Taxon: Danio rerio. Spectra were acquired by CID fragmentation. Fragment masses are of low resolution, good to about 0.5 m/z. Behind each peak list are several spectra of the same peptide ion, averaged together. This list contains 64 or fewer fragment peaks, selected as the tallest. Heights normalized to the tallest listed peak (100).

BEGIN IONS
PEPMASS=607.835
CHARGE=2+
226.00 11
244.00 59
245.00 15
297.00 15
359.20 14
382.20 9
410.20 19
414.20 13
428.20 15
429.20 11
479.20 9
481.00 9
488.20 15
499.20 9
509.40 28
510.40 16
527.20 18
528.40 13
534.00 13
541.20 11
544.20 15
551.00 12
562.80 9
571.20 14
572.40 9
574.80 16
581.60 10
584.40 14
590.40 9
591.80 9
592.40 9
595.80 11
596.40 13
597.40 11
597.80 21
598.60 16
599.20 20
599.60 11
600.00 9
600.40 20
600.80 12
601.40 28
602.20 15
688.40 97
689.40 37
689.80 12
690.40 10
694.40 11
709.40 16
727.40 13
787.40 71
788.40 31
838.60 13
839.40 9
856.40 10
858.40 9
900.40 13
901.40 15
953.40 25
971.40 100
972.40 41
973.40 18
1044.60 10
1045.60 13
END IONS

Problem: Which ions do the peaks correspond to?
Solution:
mz,ion
244.00,y2 +PK
359.20,y3 +D
488.20,y4 +E
601.40,y5 +I
688.40,y6 +S
787.40,y7 +V
900.40,y8 +L
1044.60,y10 +GS
428.20,b5
527.20,b6 +V
727.40,b8 +SI
856.40,b9 +E
971.40,b10 +D
297.00,b4-H2O
410.20,b5-H2O
709.40,b8-H2O
953.40,b10-H2O
689.40,y6 13C
788.40,y7 13C
972.40,b10 13C

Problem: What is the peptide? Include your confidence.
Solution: IGGSLVSIEDPK (0.99)

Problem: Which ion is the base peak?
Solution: m/z 971.40 corresponds to b10, i.e. the first 10 residues (IGGSLVSIED), charge 1+.